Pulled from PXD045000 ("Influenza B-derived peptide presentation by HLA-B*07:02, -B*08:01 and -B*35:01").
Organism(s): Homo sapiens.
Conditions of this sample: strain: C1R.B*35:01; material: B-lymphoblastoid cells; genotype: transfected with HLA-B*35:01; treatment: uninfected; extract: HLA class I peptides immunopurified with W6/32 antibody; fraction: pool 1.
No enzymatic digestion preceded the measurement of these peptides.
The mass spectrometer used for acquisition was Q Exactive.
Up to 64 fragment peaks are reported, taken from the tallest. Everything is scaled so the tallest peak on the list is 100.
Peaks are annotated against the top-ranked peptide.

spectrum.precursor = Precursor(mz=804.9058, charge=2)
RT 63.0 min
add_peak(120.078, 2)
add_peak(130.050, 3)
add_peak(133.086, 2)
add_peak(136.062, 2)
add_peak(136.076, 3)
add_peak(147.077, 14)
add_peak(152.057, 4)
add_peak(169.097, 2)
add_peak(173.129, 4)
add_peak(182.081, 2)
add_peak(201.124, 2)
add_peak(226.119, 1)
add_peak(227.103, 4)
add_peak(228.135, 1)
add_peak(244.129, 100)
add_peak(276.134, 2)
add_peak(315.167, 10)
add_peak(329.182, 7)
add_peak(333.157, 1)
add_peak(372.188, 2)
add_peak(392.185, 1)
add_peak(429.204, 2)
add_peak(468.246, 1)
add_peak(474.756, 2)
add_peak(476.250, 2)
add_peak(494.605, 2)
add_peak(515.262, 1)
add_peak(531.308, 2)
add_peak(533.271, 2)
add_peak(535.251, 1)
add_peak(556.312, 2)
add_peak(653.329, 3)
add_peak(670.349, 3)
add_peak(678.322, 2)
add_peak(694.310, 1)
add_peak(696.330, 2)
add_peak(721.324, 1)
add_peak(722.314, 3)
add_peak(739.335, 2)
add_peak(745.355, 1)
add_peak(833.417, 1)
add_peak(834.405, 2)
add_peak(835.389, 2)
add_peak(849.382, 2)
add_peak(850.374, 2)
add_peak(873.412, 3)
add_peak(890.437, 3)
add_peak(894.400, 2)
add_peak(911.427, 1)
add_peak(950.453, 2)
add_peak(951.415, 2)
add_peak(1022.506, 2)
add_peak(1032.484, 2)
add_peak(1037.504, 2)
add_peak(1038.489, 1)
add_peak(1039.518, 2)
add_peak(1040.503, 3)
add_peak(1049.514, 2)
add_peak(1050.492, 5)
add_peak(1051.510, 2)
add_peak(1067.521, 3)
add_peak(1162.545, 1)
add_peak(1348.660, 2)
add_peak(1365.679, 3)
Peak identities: 244.129 (y2), 147.077 (y1), 315.167 (y3), 329.182 (b3), 1050.492 (b10-NH3), 173.129 (a2), 227.103 (y2-NH3), 130.050 (y1-NH3), 1365.679 (b13), 136.076 (imm Y), 1067.521 (b10), 201.124 (b2), 1049.514 (b10-H2O), 120.078 (imm F), 429.204 (y4), 372.188 (internal-NTGV), 894.400 (b8-NH3), 476.250 (b4), 533.271 (b5), 1348.660 (b13-NH3), 951.415 (b9-NH3), 169.097 (internal-AP), 696.330 (b6), 678.322 (b6-H2O), 276.134 (internal-QF), 1039.518 (a10), 515.262 (b5-H2O), 911.427 (b8), 226.119 (y2-H2O), 333.157 (internal-QFG), 228.135 (internal-IN)
Leading candidate: SLQFGYNTGVINAPQ
Estimated confidence: 99%
Elemental formula: C72H109N19O23; Calculated monoisotopic mass: 1607.7944 Da; Share of listed intensity explained: 75%; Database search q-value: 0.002; Neutral mass: 1607.797 Da; Residues whose order the peaks leave open: S1-L2, N7-T8, G9-V10